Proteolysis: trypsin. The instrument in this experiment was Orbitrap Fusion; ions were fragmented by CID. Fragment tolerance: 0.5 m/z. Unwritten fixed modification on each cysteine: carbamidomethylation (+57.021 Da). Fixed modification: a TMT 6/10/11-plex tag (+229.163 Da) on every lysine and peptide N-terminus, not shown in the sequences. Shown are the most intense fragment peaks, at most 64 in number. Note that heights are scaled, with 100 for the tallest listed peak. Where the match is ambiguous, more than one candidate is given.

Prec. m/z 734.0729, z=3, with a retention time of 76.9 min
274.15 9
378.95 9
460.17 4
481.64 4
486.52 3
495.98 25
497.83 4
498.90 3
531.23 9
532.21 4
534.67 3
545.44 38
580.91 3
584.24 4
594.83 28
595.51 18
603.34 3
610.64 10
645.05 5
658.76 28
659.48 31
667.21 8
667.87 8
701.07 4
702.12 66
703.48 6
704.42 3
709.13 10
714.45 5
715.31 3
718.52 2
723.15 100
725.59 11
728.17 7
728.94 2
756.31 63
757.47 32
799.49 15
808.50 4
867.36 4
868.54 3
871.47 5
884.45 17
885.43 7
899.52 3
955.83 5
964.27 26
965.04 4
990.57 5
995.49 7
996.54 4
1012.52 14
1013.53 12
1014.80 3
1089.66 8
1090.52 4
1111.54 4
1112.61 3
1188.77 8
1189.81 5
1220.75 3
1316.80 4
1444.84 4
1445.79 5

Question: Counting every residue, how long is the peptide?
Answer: The peptide has 18 residues.

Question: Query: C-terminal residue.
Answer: R, arginine.

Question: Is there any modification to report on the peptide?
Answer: No reportable modification.

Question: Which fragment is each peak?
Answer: 274.15 [y2 +VR], 460.17 [y4 +GE], 531.23 [y5 +A], 756.31 [y7 +PQ], 884.45 [y8 +Q], 1012.52 [y9 +Q], 1111.54 [y10 +V], 990.57 [b7], 495.98 [b7++], 1089.66 [b8 +V], 545.44 [b8++], 1188.77 [b9 +V], 594.83 [b9++], 1316.80 [b10 +Q], 658.76 [b10++], 1444.84 [b11 +Q], 723.15 [b11++], 964.27 [b16++], 995.49 [y9-NH3], 497.83 [y9-H2O++], 378.95 [y7++ or b5-H2O++], 532.21 [y5 13C], 757.47 [y7 13C], 885.43 [y8 13C], 996.54 [y9-NH3 13C], 1090.52 [b8 13C], 1112.61 [y10 13C], 1189.81 [b9 13C]

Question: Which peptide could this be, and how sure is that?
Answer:
- RLFAGSEVVQQPQAGEVR | 0.99

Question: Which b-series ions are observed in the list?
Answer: b7, b8, b9, b10, b11 and b16.

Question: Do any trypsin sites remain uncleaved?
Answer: 1, located after R1.

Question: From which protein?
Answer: Uncharacterized protein (PAPYR_4246, A0ABQ8UKW3), residues 91 to 108.

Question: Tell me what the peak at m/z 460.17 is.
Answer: The identity of the m/z 460.17 peak is y4: the last 4 residues (GEVR), charge 1+.